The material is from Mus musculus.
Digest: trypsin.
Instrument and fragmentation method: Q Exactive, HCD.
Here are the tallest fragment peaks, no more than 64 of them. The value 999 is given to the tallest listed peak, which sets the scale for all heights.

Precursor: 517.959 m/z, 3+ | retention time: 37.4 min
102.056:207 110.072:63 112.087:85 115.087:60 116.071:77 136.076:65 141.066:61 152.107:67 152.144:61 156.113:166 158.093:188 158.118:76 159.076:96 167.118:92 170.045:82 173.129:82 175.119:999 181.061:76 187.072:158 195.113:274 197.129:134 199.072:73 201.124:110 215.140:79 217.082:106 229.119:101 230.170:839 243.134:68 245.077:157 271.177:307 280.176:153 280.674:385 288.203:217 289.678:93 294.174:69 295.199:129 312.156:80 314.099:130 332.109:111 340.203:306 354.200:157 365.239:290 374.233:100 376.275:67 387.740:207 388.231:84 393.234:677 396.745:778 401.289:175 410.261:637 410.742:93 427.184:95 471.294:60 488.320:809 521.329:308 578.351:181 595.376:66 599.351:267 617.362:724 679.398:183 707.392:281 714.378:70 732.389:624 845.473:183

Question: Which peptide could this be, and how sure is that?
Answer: YK[TMT6plex]GELDESLLR, very high, 99%

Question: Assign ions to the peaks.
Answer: {"175.119": "y1", "230.170": "intact tag", "488.320": "y4", "617.362": "y5", "732.389": "y6", "280.674": "b3-18^2+", "521.329": "b2", "271.177": "y2-17", "707.392": "b4", "599.351": "y5-18", "288.203": "y2", "102.056": "imm E", "158.093": "y1-17", "845.473": "y7", "679.398": "a4", "578.351": "b3", "401.289": "y3", "187.072": "internal GE", "354.200": "b4^2+", "245.077": "internal DE", "314.099": "internal DES-18", "332.109": "internal DES", "201.124": "internal SL", "217.082": "internal ES", "229.119": "internal LD", "159.076": "internal GE-28", "289.678": "b3^2+", "410.742": "b5^2+", "112.087": "imm R-17", "173.129": "internal SL-28", "215.140": "internal EL-28", "199.072": "internal ES-18", "714.378": "y6-18", "243.134": "internal EL", "136.076": "imm Y", "471.294": "y4-17"}

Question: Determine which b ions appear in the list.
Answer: b2, b3, b4 and b5.